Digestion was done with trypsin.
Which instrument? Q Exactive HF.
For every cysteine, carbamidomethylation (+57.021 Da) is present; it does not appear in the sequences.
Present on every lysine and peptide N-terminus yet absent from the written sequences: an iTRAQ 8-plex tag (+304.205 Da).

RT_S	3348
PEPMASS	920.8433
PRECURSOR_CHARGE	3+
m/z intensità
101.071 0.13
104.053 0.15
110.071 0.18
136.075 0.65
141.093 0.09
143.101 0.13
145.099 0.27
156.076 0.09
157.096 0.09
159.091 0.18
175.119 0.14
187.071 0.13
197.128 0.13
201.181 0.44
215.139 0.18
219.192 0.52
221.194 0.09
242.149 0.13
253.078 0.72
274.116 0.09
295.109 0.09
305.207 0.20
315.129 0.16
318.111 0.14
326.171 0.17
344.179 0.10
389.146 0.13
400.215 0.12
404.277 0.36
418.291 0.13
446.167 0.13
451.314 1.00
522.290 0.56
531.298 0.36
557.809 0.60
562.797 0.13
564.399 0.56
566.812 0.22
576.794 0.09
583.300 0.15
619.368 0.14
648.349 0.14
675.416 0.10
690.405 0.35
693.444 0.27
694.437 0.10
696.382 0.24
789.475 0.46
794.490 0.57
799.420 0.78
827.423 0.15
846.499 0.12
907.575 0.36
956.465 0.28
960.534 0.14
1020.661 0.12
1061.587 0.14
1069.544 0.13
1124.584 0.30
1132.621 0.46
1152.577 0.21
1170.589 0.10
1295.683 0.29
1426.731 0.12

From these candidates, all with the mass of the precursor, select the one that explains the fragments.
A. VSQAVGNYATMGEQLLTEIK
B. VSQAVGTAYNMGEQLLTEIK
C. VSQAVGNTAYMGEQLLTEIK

Result: C, VSQAVGNTAYMGEQLLTEIK. Matches (b and y ions) = 14 for A, 13 for B and 16 for C.

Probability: 99%
Labelled peaks:
immonium Q 101.071
immonium M 104.053
immonium Y 136.075
int. GEQ 315.129
int. MGE 318.111
int. LTE-H2O 326.171
int. LTE 344.179
b1 404.277
int. MGEQ 446.167
y1 451.314
y2 564.399
b3 619.368
b4 690.405
y3 693.444
b5 789.475
y4 794.490
b6 846.499
y5 907.575
b7 960.534
y6 1020.661
b8 1061.587
b9 1132.621
y19-NH3++ 1170.589
b10 1295.683
b11 1426.731